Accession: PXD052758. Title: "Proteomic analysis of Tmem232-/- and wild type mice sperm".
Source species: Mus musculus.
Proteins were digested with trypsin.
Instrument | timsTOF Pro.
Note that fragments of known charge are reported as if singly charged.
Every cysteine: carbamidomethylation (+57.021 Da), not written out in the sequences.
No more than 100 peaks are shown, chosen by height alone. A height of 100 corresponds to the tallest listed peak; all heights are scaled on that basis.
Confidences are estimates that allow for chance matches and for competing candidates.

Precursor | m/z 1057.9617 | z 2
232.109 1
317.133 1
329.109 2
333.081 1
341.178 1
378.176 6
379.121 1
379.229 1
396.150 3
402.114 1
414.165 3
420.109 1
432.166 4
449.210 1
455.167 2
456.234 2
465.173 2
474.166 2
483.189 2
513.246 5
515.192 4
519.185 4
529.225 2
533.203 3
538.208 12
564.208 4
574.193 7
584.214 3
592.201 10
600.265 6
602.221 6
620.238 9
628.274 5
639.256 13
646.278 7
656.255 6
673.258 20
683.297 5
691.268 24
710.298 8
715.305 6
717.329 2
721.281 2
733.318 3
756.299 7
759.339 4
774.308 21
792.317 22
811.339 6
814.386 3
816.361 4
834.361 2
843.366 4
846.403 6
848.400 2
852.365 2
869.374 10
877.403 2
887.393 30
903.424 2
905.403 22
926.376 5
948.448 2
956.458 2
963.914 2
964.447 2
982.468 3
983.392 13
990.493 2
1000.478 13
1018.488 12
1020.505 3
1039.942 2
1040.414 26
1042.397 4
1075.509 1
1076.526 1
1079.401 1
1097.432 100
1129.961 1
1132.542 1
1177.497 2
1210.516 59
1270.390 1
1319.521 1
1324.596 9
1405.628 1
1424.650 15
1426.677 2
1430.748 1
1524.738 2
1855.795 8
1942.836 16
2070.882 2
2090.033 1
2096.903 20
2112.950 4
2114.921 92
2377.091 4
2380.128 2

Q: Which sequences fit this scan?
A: ATSN[Deamidated]GCVTIIGGGDTATCCAK
P(correct): 0.98

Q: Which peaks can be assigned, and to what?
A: 378.176 = y3, 414.165 = b5-H2O, 432.166 = b5, 538.208 = y4, 564.208 = a6, 574.193 = b6-H2O, 592.201 = b6, 639.256 = y5, 673.258 = b7-H2O, 691.268 = b7, 710.298 = y6, 774.308 = b8-H2O, 792.317 = b8, 811.339 = y7, 877.403 = a9, 887.393 = b9-H2O, 905.403 = b9, 926.376 = y8, 983.392 = y9, 990.493 = a10, 1000.478 = b10-H2O, 1018.488 = b10, 1040.414 = y10, 1075.509 = b11, 1097.432 = y11, 1132.542 = b12, 1210.516 = y12, 1405.628 = b15, 1424.650 = y14, 1855.795 = y18, 1942.836 = y19, 2114.921 = prec

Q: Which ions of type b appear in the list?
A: b5, b6, b7, b8, b9, b10, b11, b12 and b15.